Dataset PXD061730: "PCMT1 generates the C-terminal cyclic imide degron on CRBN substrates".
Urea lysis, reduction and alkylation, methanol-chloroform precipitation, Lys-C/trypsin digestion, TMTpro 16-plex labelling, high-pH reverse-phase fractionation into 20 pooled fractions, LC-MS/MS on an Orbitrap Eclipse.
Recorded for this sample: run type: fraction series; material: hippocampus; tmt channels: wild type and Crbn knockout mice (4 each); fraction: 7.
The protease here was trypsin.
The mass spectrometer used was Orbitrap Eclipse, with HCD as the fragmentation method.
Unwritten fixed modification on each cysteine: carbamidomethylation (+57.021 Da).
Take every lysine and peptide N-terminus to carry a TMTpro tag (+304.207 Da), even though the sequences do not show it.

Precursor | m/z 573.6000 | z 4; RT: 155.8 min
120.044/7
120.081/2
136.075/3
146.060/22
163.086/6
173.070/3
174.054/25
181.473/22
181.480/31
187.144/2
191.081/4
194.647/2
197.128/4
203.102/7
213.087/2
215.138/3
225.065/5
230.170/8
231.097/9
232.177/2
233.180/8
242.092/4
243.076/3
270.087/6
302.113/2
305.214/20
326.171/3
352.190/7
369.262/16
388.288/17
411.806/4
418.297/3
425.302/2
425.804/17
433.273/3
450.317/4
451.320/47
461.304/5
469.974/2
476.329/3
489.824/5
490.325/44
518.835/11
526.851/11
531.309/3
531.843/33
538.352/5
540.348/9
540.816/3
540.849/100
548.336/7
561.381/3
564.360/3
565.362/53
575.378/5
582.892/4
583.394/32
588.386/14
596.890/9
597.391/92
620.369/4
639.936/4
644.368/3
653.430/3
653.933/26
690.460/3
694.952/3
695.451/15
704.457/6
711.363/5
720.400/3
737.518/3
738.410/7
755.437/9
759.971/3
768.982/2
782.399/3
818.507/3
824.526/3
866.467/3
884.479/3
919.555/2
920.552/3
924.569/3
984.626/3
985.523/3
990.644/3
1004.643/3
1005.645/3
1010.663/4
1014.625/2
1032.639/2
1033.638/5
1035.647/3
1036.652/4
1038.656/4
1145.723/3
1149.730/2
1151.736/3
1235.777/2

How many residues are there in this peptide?
It has 11 residues.

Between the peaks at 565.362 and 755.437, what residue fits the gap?
The gap is 190.075, which matches tryptophan (W) with oxidation to kynurenine, residue mass 190.074.

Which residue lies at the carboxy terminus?
Lysine, i.e. K.

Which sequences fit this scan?
KIETLLTEW[Trp->Kynurenin]NK (0.90)

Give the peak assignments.
  187.144 int(TL-CO)
  197.128 int(TL-H2O)
  203.102 int(ET-CO)
  213.087 int(ET-H2O)
  215.138 int(TL)
  231.097 int(ET)
  305.214 tag ion
  369.262 b1++
  425.804 b2++
  451.320 y1+
  490.325 b3++
  531.843 b4-H2O++
  540.849 b4++
  548.336 y2-NH3+
  565.362 y2+
  588.386 b5-H2O++
  597.391 b5++
  653.933 b6++
  695.451 b7-H2O++
  704.457 b7++
  737.518 b1+
  738.410 y3-NH3+
  755.437 y3+
  759.971 b8-H2O++
  768.982 b8++
  866.467 y4-H2O+
  884.479 y4+
  985.523 y5+